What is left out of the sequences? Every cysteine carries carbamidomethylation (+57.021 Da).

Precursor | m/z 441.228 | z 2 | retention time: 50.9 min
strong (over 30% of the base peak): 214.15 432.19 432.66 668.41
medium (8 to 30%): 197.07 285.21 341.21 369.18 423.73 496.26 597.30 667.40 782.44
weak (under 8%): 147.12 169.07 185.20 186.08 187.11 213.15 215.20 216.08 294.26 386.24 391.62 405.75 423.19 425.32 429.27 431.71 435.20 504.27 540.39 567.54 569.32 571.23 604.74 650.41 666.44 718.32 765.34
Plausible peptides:
#1 VNATAMFK [0.99]
Formula: C39H64N10O11S
Theoretical neutral mass: 880.4477 Da
Intensity explained: 72%
Protein: EF-hand domain-containing protein (AB1Y20_017404, A0AB34JP99)
Organism: Prymnesium parvum
Precursor neutral mass: 880.441 Da
Fragment assignments: 147.12 (y1 +K), 294.26 (y2 +F), 425.32 (y3 +M), 496.26 (y4 +A), 597.30 (y5 +T), 668.41 (y6 +A), 782.44 (y7 +N), 214.15 (b2 +VN), 285.21 (b3 +A), 386.24 (b4 +T), 650.41 (y6-H2O), 765.34 (y7-NH3), 197.07 (b2-NH3), 369.18 (b4-NH3), 571.23 (b6-NH3), 718.32 (b7-NH3), 186.08 (a2), 429.27 (a5), 432.19 (precursor-H2O++)

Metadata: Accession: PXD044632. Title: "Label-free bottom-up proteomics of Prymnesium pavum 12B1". Taxonomy: Prymnesium parvum. The sample: strain: 12B1; material: lyophilized cell pellet; extract: tryptic peptides (urea/SDS lysate). Proteins were subjected to digestion with trypsin. Data were collected with CID fragmentation on Orbitrap Fusion. Expect fragment mass errors of up to 0.5 m/z.